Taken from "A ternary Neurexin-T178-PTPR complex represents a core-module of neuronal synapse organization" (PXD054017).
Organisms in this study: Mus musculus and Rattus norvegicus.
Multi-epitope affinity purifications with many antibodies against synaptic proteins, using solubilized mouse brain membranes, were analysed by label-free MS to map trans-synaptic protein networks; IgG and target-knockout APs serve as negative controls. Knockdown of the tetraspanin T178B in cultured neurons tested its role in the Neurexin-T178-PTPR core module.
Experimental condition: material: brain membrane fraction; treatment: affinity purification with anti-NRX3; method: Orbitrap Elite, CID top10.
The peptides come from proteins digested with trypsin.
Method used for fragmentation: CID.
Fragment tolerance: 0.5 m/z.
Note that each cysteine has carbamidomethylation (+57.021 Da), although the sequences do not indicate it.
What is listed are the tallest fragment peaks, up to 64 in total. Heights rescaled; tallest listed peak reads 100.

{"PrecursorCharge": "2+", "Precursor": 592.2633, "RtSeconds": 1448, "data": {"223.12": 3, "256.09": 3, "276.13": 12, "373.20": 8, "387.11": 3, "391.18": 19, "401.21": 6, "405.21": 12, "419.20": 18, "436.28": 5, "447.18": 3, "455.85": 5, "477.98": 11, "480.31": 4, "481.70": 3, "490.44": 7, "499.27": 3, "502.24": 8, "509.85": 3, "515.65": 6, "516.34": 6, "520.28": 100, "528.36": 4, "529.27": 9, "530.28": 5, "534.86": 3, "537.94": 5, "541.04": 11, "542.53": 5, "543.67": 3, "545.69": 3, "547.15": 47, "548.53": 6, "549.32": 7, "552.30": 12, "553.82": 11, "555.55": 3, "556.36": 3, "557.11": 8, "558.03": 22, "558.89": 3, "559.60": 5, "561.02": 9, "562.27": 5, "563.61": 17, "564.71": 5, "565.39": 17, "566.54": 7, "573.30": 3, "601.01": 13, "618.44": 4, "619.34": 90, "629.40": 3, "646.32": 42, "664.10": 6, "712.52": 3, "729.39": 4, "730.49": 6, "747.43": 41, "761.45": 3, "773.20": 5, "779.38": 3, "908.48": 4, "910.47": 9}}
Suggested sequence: EGSYQVDETR
Confidence: 99%
Close rivals: none
Elemental formula: C48H74N14O21
Monoisotopic mass: 1182.5153 Da
Mass error: -2.7 ppm
Intensity explained: 51%
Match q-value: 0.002
Precursor neutral mass: 1182.512 Da
Cleavage: one end was not made by the enzyme
Residues whose order the peaks leave open: E1-S3, T9-R10
Explained peaks:
256.09 b3-H2O+
276.13 y2+
405.21 y3+
419.20 b4-H2O+
502.24 y4-H2O+
520.28 y4+
565.39 b5+
566.54 b5+ iso1
619.34 y5+
646.32 b6-H2O+
729.39 y6-H2O+
747.43 y6+
779.38 b7+
908.48 b8+
910.47 y7+